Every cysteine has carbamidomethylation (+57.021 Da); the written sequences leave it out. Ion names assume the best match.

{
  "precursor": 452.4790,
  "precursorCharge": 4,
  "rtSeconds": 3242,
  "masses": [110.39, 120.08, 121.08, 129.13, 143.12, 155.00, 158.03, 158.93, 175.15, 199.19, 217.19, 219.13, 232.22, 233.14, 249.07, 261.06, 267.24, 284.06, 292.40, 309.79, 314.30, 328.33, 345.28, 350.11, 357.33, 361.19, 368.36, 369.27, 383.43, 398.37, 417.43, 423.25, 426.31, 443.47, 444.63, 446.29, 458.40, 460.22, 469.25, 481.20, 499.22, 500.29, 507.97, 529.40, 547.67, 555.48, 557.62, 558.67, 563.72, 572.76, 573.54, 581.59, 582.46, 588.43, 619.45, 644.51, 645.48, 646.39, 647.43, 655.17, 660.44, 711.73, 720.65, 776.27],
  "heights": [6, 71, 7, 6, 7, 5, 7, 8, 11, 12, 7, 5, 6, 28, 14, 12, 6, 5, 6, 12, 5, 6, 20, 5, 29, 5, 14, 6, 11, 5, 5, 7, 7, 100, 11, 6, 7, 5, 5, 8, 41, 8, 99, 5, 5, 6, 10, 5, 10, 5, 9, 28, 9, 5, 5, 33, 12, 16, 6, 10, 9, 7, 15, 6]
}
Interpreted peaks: [(175.15, "y1 +R"), (345.28, "y3 +AV"), (557.62, "y5 +IV"), (357.33, "y6^2+ +R"), (443.47, "y8^2+ +GD"), (507.97, "y9^2+ +E"), (581.59, "y10^2+ +F"), (655.17, "y11^2+ +F"), (720.65, "y12^2+ +M"), (368.36, "b3 +TEH"), (499.22, "b4 +M"), (646.39, "b5 +F"), (328.33, "y3-17"), (120.08, "immonium F"), (500.29, "b4 iso1"), (647.43, "b5 iso1")]
Putative IDs: {"TEHMFFEGDRIVAVR": "very high, 99%"}
Elemental formula: C80H123N23O23S
Theoretical neutral mass: 1805.8883 Da
Precursor error: -0.8 ppm
Intensity explained: 56%
Bond coverage: 9 of 14
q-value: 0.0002
Precursor neutral mass: 1805.887 Da

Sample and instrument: The origin of the sample is Methylorubrum extorquens PA1. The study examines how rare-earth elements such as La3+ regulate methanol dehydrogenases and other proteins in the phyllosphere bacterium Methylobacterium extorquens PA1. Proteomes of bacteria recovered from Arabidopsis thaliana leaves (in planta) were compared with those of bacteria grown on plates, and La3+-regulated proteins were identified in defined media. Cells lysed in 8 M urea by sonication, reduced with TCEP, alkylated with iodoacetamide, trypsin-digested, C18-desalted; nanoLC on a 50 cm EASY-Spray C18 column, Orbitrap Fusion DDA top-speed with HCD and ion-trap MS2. Proteolysis: trypsin. Acquired on Orbitrap Fusion with HCD. Low-resolution MS/MS; allow 0.5 m/z on fragment masses.